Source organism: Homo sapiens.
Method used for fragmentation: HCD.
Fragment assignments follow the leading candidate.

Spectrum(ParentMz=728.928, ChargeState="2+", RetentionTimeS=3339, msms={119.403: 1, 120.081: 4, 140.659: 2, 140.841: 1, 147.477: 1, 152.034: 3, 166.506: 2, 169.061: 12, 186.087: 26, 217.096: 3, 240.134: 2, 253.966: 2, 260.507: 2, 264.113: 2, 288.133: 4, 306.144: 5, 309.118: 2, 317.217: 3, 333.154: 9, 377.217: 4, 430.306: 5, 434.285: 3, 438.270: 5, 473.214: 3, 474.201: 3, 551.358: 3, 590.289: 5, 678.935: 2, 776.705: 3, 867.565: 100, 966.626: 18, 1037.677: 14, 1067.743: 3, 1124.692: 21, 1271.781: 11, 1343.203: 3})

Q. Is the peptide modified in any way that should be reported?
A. None to report.

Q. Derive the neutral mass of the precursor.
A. 1455.841 Da, found by subtracting 1.00728 from the m/z and multiplying the difference by 2.

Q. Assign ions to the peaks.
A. y3 = 317.217, y4 = 430.306, y8 = 867.565, y8^2+ = 434.285, y9 = 966.626, y10 = 1037.677, y11 = 1124.692, y12 = 1271.781, b2 = 186.087, b3 = 333.154, b6 = 590.289, b2-NH3 = 169.061, b5-H2O = 473.214, b5-NH3 = 474.201, internal FSA-H2O = 288.133, internal FSA = 306.144, internal PLNL = 438.270, imm(F) = 120.081

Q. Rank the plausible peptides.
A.
* GQFSAVPLNLIGLK (99%)